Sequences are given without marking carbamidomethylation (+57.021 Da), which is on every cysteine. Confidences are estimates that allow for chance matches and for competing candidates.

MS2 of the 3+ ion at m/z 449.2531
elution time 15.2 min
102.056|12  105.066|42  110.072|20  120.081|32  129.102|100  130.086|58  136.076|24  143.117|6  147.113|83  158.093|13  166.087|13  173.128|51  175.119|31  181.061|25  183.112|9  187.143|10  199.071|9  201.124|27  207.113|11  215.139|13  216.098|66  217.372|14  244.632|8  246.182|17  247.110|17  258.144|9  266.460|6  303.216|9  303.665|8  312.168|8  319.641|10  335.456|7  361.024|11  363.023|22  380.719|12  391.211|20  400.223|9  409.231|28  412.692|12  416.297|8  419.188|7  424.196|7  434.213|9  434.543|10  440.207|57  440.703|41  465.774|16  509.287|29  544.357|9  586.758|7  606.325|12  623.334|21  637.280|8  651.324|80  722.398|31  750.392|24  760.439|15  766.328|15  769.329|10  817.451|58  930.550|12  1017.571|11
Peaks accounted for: 175.119 [y1 +R], 303.216 [y2 +K], 416.297 [y3 +I], 544.357 [y4 +Q], 760.439 [y6 +SE], 380.719 [y6^2+], 817.451 [y7 +G], 409.231 [y7^2+], 930.550 [y8 +L], 465.774 [y8^2+], 1017.571 [y9 +S], 509.287 [y9^2+], 216.098 [b2 +SQ], 158.093 [y1-17], 400.223 [y7-18^2+], 199.071 [b2-17], 258.144 [int(SLG)], 102.056 [imm E]
Best match: SQLSLGSEQIKR 99%
Elemental formula: C56H100N18O20
Calculated mass: 1344.7361 Da
Mass error: +1.0 ppm
Bonds covered: 9 of 11
Source protein: Uncharacterized protein (H312_00599, A0A059F4R1)
Residues: 26-37
Protein's organism: Anncaliia algerae
Neutral mass: 1344.737 Da

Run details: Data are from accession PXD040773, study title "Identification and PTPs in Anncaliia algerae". organism=Anncaliia algerae. Recorded for this sample: material: purified polar tubes from germinated spores; extract: 2.5% SDS extract. The sample was digested using trypsin. The instrument was Q Exactive HF, and the fragmentation method was HCD.